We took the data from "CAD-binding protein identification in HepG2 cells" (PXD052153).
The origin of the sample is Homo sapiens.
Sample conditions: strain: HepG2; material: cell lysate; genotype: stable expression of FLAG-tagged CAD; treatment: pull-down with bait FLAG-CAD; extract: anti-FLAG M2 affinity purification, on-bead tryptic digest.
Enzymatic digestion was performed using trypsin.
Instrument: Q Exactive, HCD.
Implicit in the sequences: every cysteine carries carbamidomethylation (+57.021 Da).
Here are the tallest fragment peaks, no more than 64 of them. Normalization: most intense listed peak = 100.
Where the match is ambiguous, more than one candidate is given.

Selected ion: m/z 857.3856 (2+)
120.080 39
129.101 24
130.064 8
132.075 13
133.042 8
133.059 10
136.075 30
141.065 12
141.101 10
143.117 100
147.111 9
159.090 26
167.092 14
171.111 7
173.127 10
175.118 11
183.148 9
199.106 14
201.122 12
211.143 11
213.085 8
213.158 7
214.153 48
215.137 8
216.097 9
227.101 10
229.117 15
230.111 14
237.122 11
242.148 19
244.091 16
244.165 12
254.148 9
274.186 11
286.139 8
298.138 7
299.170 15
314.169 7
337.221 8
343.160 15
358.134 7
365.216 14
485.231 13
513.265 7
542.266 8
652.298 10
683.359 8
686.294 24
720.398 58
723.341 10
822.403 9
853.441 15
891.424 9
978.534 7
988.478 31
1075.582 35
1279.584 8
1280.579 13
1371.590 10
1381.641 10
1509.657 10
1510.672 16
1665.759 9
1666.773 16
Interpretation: GVEMTSTGEVAGFGESR
Reliability: 70%
Observed mass: 1712.757 Da
Ion assignments:
immonium F 120.080
a2 129.101
y13-NH3 1280.579
y1 175.118
y6 652.298
y7 723.341
y8 822.403
b3 286.139
y13-H2O 1279.584